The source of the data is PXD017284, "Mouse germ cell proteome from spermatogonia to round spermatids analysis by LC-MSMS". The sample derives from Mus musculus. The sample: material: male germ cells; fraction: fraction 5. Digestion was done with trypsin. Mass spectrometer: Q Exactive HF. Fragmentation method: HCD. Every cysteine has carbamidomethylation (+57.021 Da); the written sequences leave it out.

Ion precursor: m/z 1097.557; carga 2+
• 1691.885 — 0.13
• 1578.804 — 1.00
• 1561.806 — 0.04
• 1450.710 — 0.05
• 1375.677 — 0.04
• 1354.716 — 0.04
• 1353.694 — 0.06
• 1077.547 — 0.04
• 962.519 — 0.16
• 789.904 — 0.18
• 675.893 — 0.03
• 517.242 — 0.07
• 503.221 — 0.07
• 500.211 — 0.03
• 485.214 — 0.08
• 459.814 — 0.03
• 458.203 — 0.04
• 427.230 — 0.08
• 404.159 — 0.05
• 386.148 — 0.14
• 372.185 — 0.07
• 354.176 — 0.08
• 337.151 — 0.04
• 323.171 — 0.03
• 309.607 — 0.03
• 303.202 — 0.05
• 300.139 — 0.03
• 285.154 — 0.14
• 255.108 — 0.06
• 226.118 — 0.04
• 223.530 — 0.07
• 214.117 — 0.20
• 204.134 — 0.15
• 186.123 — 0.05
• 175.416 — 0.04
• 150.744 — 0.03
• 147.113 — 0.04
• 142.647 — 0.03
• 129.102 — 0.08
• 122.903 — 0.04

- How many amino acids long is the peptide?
  19 residues long.

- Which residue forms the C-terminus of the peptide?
  That is lysine (K).

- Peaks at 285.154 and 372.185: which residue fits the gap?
  That is a gap of 87.031, so it matches serine (S) (residue mass 87.032).

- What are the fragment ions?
  147.113: y1 +K
204.134: y2 +G
303.202: y3 +V
962.519: y8
1077.547: y9 +D
1353.694: y11 +YI
1578.804: y13 +PQ
789.904: y13²⁺
1691.885: y14 +L
214.117: b2 +VN
285.154: b3 +A
372.185: b4 +S
503.221: b5 +M
129.102: y1-H2O
354.176: b4-H2O
485.214: b5-H2O
186.123: a2
226.118: PQ internal
404.159: NASM internal

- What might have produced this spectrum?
  * VNASMLPQYIDRPVCFVGK (prob. 99%)

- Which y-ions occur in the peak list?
  y1, y2, y3, y8, y9, y11, y13 and y14.

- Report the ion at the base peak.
  Ion: y13. m/z: 1578.804. Corresponds to the last 13 residues (PQYIDRPVCFVGK), charge 1+.

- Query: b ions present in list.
  b2, b3, b4 and b5.